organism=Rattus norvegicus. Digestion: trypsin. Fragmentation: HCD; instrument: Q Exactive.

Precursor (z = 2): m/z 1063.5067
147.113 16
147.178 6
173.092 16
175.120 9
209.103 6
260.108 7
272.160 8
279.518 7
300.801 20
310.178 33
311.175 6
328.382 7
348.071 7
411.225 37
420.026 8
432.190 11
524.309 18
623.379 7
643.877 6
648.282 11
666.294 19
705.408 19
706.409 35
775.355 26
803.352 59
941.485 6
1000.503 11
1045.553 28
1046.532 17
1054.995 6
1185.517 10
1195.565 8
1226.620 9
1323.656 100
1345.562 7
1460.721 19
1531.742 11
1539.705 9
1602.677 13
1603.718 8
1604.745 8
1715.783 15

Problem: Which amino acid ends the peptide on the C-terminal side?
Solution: Lysine (K).

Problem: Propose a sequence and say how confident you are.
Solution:
1) TAVC[Carbamidomethyl]YAHPGEVC[Carbamidomethyl]ASVLTYK, 0.99

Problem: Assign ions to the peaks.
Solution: y1 = 147.11, y2 = 310.18, y3 = 411.23, y4 = 524.31, y5 = 623.38, y8 = 941.49, y11 = 1226.62, y12 = 1323.66, y13 = 1460.72, y14 = 1531.74, b2 = 173.09, b3 = 272.16, b4 = 432.19, b6 = 666.29, b7 = 803.35, b11 = 1185.52, b12 = 1345.56, b15 = 1602.68, b16 = 1715.78, b6-H2O = 648.28, a7 = 775.36, precursor-NH3^2 = 1055.00, int AH = 209.10, int VC[Carbamidomethyl] = 260.11

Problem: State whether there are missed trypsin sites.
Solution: Zero.

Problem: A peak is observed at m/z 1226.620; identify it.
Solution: For m/z 1226.620, the assignment is y11: the last 11 residues (GEVCASVLTYK), charge 1+.

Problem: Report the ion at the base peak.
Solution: The annotation at m/z 1323.656 is y12, which stands for the last 12 residues (PGEVCASVLTYK), charge 1+.

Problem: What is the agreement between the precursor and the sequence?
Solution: Against the calculated m/z of 1063.5059, the error is +0.8 ppm.